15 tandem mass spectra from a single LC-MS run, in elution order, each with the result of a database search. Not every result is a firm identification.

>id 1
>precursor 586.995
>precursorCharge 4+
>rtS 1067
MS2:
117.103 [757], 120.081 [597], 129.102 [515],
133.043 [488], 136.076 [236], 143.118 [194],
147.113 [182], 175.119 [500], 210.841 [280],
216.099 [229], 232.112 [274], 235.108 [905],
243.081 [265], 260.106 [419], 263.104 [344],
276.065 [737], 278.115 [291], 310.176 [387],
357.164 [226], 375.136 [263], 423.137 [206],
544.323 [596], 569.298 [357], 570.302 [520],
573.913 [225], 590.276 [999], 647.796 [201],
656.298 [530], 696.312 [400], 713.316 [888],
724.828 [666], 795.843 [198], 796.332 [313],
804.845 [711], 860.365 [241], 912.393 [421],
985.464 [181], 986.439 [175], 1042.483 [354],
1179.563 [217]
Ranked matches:
#1 VC(+57.02)DFSQC(+57.02)GPNHGSGK(+58.01)PSC(+57.02)HR: 55%
Fragment ions:
ion	m/z
y(1)	175.12
y(5)	656.30
y(8)	986.44
y(11)++	647.80
y(12)++	696.31
y(13)++	724.83
y(14)++	804.85
y(16)++	912.39
b(2)	260.11
b(3)	375.14
y(14)-H2O++	795.84
y(14)-NH3++	796.33
y(15)-NH3++	860.37
a(2)	232.11
int. C(+57.02)DF	423.14
Imm-F	120.08
Imm-C(cam)	133.04

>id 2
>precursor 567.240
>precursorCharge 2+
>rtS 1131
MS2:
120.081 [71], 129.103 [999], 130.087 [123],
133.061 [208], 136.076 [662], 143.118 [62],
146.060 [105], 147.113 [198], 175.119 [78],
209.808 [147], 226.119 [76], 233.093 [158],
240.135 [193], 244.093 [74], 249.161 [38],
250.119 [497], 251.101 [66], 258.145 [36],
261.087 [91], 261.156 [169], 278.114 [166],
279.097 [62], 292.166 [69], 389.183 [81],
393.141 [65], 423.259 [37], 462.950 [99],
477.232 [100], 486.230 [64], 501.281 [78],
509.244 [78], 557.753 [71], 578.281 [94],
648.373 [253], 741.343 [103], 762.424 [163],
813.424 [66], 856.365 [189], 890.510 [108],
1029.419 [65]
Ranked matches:
#1 NYDYTSEKN: 99%
Modified residues: none; Calculated monoisotopic mass: 1132.4673 Da
Fragment ions:
ion	m/z
y(1)	133.06
y(2)	261.16
y(4)	477.23
y(5)	578.28
y(6)	741.34
y(7)	856.37
b(2)	278.11
b(3)	393.14
b(2)-NH3	261.09
a(2)	250.12
Imm-Y	136.08

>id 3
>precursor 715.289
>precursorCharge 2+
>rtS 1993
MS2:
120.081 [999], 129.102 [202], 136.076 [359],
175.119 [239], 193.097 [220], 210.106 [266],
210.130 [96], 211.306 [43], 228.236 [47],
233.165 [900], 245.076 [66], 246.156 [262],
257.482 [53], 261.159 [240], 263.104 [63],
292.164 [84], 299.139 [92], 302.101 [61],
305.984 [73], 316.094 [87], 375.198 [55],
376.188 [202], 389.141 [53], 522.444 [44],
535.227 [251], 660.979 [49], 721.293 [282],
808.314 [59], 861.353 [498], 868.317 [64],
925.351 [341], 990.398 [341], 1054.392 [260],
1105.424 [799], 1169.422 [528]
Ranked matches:
#1 LFDEGM(+15.99)E(+57.02)C(+57.02)EAR: 75%
Fragment ions:
ion	m/z
y(1)	175.12
y(2)	246.16
y(3)	375.20
y(4)	535.23
y(5)	721.29
y(6)	868.32
y(7)	925.35
y(8)	1054.39
y(9)	1169.42
b(2)	261.16
b(3)	376.19
y(7)-CH4SO	861.35
y(8)-CH4SO	990.40
y(9)-CH4SO	1105.42
a(2)	233.17
int. DE	245.08
int. FD	263.10
Imm-F	120.08

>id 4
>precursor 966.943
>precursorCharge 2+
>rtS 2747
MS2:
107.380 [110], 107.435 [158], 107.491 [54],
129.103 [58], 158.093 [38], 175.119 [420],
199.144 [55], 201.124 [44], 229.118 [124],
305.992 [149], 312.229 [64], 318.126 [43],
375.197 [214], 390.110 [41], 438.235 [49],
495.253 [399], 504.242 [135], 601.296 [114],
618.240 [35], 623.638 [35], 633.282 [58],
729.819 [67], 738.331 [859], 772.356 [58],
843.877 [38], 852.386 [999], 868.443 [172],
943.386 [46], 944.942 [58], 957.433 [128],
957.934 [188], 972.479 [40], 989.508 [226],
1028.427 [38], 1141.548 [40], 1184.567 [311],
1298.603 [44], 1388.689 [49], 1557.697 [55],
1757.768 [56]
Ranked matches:
#1 LDLDC(+57.02)NPDTVREEAER at M+1: 99%
Modified residues: carbamidomethylation on C5; Calculated monoisotopic mass: 1930.8691 Da
Fragment ions:
ion	m/z
y(1)	175.12
y(3)	375.20
y(4)	504.24
y(5)	633.28
y(8)	989.51
y(8)++	495.25
y(10)++	601.30
y(12)++	738.33
y(14)++	852.39
b(2)	229.12
b(8)	943.39
b(13)	1557.70
b(15)	1757.77
y(1)-NH3	158.09
y(6)-NH3	772.36
y(8)-NH3	972.48
y(10)-NH3	1184.57
y(11)-NH3	1298.60
y(12)-NH3++	729.82
y(14)-NH3++	843.88
a(2)	201.12
precursor-H2O++	957.43
precursor-NH3++	957.93
int. DC(+57.02)N	390.11

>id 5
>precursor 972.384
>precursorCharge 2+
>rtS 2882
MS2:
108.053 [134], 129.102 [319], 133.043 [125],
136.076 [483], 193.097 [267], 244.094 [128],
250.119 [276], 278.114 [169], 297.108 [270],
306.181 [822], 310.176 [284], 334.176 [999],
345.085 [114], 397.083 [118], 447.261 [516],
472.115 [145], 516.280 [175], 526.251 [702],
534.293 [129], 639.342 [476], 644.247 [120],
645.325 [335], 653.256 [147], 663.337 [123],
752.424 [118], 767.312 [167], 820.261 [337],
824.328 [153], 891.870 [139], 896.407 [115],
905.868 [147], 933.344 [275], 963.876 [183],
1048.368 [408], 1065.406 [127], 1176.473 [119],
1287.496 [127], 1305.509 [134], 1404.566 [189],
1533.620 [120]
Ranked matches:
#1 C(+39.99)DSC(+57.02)GKELDKEVENYD: 70%
Fragment ions:
ion	m/z
y(2)	297.11
y(7)	896.41
b(7)	820.26
b(8)	933.34
b(9)	1048.37
b(10)	1176.47
b(11)	1305.51
b(11)++	653.26
b(12)	1404.57
b(13)	1533.62
b(13)++	767.31
b(14)++	824.33
b(15)++	905.87
y(15)-H2O++	891.87
b(11)-H2O	1287.50
b(11)-H2O++	644.25
precursor-NH3++	963.88
Imm-C(cam)	133.04
Imm-Y	136.08

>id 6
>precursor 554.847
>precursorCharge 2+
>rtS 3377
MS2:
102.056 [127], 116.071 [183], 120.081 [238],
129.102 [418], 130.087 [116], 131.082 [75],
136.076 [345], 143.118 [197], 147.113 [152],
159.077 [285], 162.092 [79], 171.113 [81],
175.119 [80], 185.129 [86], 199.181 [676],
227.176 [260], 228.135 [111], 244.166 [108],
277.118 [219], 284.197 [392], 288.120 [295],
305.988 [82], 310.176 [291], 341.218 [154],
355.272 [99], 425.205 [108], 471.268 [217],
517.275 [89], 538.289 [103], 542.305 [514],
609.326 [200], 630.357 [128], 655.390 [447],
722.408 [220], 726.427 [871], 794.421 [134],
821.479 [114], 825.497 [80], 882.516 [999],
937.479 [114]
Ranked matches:
#1 IIGVALAKE(-18.01)GR: 75%
Fragment ions:
ion	m/z
y(1)	175.12
y(4)	471.27
y(5)	542.31
y(6)	655.39
y(7)	726.43
y(8)	825.50
y(9)	882.52
b(2)	227.18
b(3)	284.20
a(2)	199.18
int. IG-CO	143.12
int. IG	171.11
int. AL	185.13
int. GVA	228.14
int. IGVA	341.22

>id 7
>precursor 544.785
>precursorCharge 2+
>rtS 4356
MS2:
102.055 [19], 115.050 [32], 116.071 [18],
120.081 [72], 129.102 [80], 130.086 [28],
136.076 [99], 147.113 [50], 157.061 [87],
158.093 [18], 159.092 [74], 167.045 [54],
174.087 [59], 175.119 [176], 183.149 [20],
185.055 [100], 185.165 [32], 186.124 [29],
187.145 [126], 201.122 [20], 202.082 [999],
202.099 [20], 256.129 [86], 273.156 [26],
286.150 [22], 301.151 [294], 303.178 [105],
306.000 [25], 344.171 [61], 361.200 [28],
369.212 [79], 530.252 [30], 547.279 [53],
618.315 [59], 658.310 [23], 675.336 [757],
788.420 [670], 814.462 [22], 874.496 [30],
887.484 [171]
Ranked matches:
#1 SNVIGAWWR: 99%
Modified residues: none; Calculated monoisotopic mass: 1087.5563 Da
Fragment ions:
ion	m/z
y(1)	175.12
y(2)	361.20
y(3)	547.28
y(4)	618.32
y(5)	675.34
y(6)	788.42
y(7)	887.48
b(2)	202.08
b(3)	301.15
y(1)-NH3	158.09
y(2)-NH3	344.17
y(3)-NH3	530.25
y(5)-NH3	658.31
b(2)-NH3	185.06
a(2)	174.09
a(3)	273.16
Imm-W	159.09

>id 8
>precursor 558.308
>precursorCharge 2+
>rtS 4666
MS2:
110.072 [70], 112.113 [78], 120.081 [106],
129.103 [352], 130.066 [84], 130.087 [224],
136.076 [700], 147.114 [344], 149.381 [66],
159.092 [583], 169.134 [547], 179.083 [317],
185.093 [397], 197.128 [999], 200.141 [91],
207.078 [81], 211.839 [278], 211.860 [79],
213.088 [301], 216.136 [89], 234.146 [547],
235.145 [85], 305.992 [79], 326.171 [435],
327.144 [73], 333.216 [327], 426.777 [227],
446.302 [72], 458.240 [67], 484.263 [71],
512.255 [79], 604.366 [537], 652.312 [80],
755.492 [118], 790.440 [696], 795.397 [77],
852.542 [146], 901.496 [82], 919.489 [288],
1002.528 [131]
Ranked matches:
#1 (+26.02)-LGEWSAIVSK: 65%
Fragment ions:
ion	m/z
y(1)	147.11
y(2)	234.15
y(3)	333.22
y(4)	446.30
y(6)	604.37
y(7)	790.44
y(8)	919.49
b(2)	197.13
b(3)	326.17
b(4)	512.26
y(1)-H2O	129.10
y(1)-NH3	130.09
y(2)-H2O	216.14
y(8)-H2O	901.50
b(6)-H2O	652.31
a(1)	112.11
a(2)	169.13
int. WSAI	458.24
Imm-W	159.09

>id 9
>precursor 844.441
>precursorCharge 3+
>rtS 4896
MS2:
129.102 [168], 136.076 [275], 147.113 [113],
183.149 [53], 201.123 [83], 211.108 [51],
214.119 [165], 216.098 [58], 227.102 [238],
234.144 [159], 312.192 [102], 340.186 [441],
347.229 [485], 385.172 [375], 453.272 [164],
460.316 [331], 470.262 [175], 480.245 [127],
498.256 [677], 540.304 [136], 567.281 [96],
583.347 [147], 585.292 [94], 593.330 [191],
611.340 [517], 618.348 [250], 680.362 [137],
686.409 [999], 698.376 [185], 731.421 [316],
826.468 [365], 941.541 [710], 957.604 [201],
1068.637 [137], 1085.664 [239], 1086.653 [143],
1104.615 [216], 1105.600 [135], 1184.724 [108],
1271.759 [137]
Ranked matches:
#1 VNLNANNLNVNM(+15.99)VYPISSTAPIR at M+1: 45%
Fragment ions:
ion	m/z
y(9)	941.54
y(10)	1104.62
b(2)	214.12
y(5)-NH3	540.30
y(8)-H2O	826.47
y(11)-H2O++	593.33
Imm-Y	136.08

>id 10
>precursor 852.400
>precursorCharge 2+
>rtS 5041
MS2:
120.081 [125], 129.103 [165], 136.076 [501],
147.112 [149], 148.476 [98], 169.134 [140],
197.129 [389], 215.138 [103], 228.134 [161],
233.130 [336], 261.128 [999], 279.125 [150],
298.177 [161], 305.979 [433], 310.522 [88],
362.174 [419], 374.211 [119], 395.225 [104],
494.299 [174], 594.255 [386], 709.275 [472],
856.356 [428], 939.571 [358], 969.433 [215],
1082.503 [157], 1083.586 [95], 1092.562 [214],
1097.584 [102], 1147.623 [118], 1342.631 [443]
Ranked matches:
#1 M(+15.99)LTPYLIFN(+0.98)GTC(+57.02)EK: 99%
Modified residues: oxidation on M1, deamidation on N9 and carbamidomethylation on C12; Calculated monoisotopic mass: 1702.7946 Da
Fragment ions:
ion	m/z
y(1)	147.11
y(5)	594.26
y(6)	709.28
y(7)	856.36
y(8)	969.43
y(9)	1082.50
y(11)	1342.63
b(2)	261.13
b(3)	362.17
y(1)-H2O	129.10
b(2)-CH4SO	197.13
b(3)-CH4SO	298.18
b(9)-H2O	1092.56
a(2)	233.13
int. LT	215.14
Imm-F	120.08
Imm-Y	136.08

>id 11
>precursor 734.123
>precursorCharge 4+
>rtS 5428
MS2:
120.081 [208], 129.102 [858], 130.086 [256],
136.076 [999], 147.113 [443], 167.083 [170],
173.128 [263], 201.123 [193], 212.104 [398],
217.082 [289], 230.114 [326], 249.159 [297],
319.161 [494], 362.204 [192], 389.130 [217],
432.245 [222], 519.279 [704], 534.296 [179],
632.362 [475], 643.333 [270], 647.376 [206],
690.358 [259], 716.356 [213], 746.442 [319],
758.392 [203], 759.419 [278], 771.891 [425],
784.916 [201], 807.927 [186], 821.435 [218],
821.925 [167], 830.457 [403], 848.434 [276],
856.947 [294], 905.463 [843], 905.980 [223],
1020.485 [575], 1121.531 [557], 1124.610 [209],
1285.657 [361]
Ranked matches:
#1 YLKEIVNKDFEYVAVTDGDTLSIGDK at M+1: 99%
Modified residues: none; Calculated monoisotopic mass: 2931.4753 Da
Fragment ions:
ion	m/z
y(1)	147.11
y(3)	319.16
y(4)	432.25
y(5)	519.28
y(6)	632.36
y(8)	848.43
y(9)	905.46
y(10)	1020.49
y(11)	1121.53
b(4)	534.30
b(5)	647.38
b(6)	746.44
b(11)++	690.36
b(12)++	771.89
b(13)++	821.44
b(14)++	856.95
y(1)-H2O	129.10
y(1)-NH3	130.09
a(2)	249.16
int. VT-CO	173.13
int. VT	201.12
int. TD	217.08
int. TDGD	389.13
Imm-F	120.08
Imm-Y	136.08

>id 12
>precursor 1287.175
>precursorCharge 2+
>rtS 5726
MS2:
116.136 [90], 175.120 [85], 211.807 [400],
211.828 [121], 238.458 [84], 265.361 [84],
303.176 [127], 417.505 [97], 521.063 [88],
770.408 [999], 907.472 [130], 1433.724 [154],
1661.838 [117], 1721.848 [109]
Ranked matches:
#1 EAVVALNDVLDEGLNLHPLQEQR at M+1: 90%
Modified residues: none; Calculated monoisotopic mass: 2571.3293 Da
Fragment ions:
ion	m/z
y(1)	175.12
y(2)	303.18
y(6)	770.41
y(7)	907.47
y(12)	1433.72
y(14)	1661.84

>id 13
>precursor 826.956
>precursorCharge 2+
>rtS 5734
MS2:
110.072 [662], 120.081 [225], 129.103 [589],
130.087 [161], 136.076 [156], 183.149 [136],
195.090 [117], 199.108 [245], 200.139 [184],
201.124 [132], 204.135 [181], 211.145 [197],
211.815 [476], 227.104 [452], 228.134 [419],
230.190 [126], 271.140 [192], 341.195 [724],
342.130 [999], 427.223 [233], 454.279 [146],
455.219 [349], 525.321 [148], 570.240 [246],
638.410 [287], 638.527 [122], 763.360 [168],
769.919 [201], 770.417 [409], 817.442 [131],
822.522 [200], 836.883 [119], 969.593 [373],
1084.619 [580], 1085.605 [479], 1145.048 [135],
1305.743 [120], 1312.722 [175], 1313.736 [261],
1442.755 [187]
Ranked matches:
#1 IPEDIDFAILALHGK at M+1: 99%
Modified residues: none; Calculated monoisotopic mass: 1650.8981 Da
Fragment ions:
ion	m/z
y(2)	204.14
y(3)	341.20
y(4)	454.28
y(5)	525.32
y(8)	822.52
y(9)	969.59
y(10)	1084.62
y(12)	1312.72
y(14)++	769.92
b(2)	211.15
b(4)	455.22
y(1)-H2O	129.10
y(1)-NH3	130.09
a(2)	183.15
a(4)	427.22
int. HG	195.09
int. PE-CO	199.11
int. PE	227.10
int. PED	342.13
int. PEDID	570.24
Imm-H	110.07
Imm-F	120.08
y(14)++ isotope	770.42
y(12) isotope	1313.74

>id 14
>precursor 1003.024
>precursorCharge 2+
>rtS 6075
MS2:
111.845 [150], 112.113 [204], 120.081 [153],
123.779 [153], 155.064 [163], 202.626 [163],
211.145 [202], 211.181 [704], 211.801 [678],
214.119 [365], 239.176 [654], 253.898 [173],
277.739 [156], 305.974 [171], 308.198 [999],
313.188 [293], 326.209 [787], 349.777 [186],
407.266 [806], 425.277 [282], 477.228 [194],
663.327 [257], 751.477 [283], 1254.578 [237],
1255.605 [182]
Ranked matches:
#1 (+26.02)-VLSVLNVDYELASVDGGTK: 40%
Fragment ions:
ion	m/z
y(5)	477.23
y(7)	663.33
y(12)	1254.58
b(2)	239.18
b(3)	326.21
b(4)	425.28
b(7)	751.48
b(3)-H2O	308.20
b(4)-H2O	407.27
a(2)	211.18
int. NV	214.12

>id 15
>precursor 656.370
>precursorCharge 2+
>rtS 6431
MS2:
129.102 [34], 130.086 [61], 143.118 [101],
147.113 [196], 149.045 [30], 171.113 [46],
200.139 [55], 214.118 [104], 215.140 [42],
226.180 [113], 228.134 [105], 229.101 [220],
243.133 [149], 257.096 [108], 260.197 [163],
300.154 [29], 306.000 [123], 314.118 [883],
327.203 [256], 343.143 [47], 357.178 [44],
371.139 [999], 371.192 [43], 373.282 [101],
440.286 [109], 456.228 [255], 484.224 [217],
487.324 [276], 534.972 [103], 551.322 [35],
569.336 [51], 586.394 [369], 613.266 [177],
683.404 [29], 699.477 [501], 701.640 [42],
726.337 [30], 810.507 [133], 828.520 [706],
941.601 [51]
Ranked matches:
#1 C(+39.99)LGGLEIVNLLK: 75%
Fragment ions:
ion	m/z
y(1)	147.11
y(2)	260.20
y(3)	373.28
y(4)	487.32
y(5)	586.39
y(6)	699.48
y(7)	828.52
y(8)	941.60
b(2)	257.10
b(3)	314.12
b(4)	371.14
b(5)	484.22
b(6)	613.27
y(1)-H2O	129.10
y(1)-NH3	130.09
y(7)-H2O	810.51
a(2)	229.10
a(4)	343.14
a(5)	456.23
int. LG-CO	143.12
int. LG	171.11
int. NL-CO	200.14
int. VN	214.12
int. LE-CO	215.14
int. NL	228.13
int. LE	243.13
int. GLE	300.15
int. IVN	327.20
int. GGLE	357.18
int. IVNL	440.29

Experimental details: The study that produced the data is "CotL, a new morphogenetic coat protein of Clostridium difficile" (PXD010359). The biological material was derived from Clostridioides difficile 630. The sample: strain: 630; material: spores; extract: total spore proteins, urea 8 M. Digestion enzyme: trypsin. The instrument in this experiment was Q Exactive HF; ions were fragmented by HCD.